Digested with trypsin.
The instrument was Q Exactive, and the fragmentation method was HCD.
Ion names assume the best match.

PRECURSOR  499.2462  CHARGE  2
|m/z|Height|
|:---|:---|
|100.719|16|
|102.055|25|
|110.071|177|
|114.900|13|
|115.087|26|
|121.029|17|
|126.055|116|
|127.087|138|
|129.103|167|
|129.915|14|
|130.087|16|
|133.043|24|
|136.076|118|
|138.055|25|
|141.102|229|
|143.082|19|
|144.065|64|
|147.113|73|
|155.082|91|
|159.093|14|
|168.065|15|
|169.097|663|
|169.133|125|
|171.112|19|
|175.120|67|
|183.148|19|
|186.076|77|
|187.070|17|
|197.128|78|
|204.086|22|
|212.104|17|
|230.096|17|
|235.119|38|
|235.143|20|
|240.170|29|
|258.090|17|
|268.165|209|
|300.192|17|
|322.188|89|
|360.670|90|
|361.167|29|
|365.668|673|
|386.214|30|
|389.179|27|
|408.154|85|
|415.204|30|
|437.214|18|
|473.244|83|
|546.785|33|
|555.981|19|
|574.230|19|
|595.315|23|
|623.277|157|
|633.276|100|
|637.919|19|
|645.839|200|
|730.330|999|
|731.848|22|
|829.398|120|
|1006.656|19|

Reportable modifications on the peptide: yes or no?
Yes, the following: carbamidomethylation on C5.

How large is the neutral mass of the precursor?
Subtract 1.00728 from the m/z and multiply the result by 2: 996.478 Da.

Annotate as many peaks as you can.
175.120 [y1], 386.214 [y4], 473.244 [y5], 633.276 [y6], 730.330 [y7], 365.668 [y7++], 829.398 [y8], 415.204 [y8++], 169.097 [b2], 268.165 [b3], 141.102 [a2], 240.170 [a3], 127.087 [int GP-CO], 155.082 [int GP], 169.133 [int PV-CO], 197.128 [int PV], 212.104 [int GPG], 230.096 [int PC(+57.02)-CO], 258.090 [int PC(+57.02)], 133.043 [imm(C(cam))]

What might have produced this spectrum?
* APVPC(+57.02)SGPGR (0.99)

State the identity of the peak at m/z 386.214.
The m/z 386.214 peak is y4, meaning the last 4 residues (GPGR), charge 1+.

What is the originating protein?
Adhesion G protein-coupled receptor B1 (ADGRB1, F7GRY4), residues 89 to 98.

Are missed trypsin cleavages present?
The peptide contains none.

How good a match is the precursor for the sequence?
The calculated m/z equals 499.2478; accordingly, the error equals -3.3 ppm.